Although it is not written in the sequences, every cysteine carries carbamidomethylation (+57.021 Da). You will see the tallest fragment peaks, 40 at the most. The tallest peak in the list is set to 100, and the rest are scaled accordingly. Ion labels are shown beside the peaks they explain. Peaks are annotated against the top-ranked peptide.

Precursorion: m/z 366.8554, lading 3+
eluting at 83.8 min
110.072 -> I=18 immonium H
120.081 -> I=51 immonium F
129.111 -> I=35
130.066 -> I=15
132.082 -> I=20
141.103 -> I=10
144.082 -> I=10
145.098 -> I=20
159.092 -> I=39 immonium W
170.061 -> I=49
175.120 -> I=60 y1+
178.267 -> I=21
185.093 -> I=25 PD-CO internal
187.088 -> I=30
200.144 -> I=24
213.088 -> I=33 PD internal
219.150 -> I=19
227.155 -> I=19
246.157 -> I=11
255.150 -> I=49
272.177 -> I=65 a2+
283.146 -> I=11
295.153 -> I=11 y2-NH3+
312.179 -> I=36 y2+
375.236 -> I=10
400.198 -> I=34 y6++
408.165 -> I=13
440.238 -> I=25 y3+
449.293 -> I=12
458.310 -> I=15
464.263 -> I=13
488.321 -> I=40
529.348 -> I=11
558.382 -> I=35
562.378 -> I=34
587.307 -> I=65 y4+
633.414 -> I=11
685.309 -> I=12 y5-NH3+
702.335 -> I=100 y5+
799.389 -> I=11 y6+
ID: WIPDFQHR, 0.99
Calculated monoisotopic mass: 1097.5407 Da; Error: +3.4 ppm; Bond coverage: 6 of 7; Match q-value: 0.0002; From protein: Probable alpha-glycosyltransferase protein (RHE_CH00756, Q2KC66); Taxon: Rhizobium etli; Precursor neutral mass: 1097.544 Da

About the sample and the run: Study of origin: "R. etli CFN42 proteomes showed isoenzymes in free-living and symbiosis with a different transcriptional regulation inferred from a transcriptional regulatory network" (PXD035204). The biological material was derived from Rhizobium etli CFN 42. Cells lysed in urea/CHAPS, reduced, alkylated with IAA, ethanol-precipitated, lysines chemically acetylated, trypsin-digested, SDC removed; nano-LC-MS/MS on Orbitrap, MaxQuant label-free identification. The sample: strain: CFN42; material: bacteroids from root nodules; setting: symbiosis with Phaseolus vulgaris; time: 18 days post-inoculation. Proteins were cut into peptides with trypsin. Mass spectrometer LTQ, fragmentation HCD.